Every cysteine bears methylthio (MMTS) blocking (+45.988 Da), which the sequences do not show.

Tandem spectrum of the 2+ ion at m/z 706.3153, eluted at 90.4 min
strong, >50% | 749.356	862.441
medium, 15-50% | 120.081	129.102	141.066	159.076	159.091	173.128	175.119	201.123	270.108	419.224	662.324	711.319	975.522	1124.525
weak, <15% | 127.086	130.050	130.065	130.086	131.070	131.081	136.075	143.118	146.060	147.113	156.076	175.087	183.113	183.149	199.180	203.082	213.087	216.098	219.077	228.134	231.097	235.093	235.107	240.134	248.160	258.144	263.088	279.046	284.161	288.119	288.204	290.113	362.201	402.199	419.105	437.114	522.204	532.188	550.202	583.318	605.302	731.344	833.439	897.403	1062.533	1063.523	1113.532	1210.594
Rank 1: GTECLISGWGNTK
Match confidence: fairly confident, 90%
Close rivals: none found
Theoretical neutral mass: 1410.6272 Da; Precursor mass error: -7.9 ppm; Backbone bonds with an ion: 11 of 12; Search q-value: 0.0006; Taxon: Sus scrofa; Observed mass: 1410.616 Da; Cleavage: one end was not made by the enzyme; Order taken from the database: G1-T2
Fragment matches: y1-H2O (129.102), y1-NH3 (130.086), a2 (131.081), b2-H2O (141.066), y1 (147.113), b2 (159.076), W immonium (159.091), int(IS-CO) (173.128), int(IS-H2O) (183.113), int(IS) (201.123), int(TE-H2O) (213.087), int(NT) (216.098), int(TE) (231.097), int(CL-CO) (235.093), int(ISG-H2O) (240.134), y2 (248.160), int(ISG) (258.144), int(CL) (263.088), b3-H2O (270.108), int(EC) (279.046), b3 (288.119), y3 (362.201), y4-NH3 (402.199), b4-H2O (419.105), y4 (419.224), b4 (437.114), a5 (522.204), b5-H2O (532.188), b5 (550.202), y5 (605.302), y6 (662.324), y7-H2O (731.344), y7 (749.356), y8 (862.441), y9 (975.522), y10 (1124.525)

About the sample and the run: Species: Marchantia polymorpha. Digestion protease: trypsin. Instrument: Orbitrap Exploris 480; fragmentation: HCD.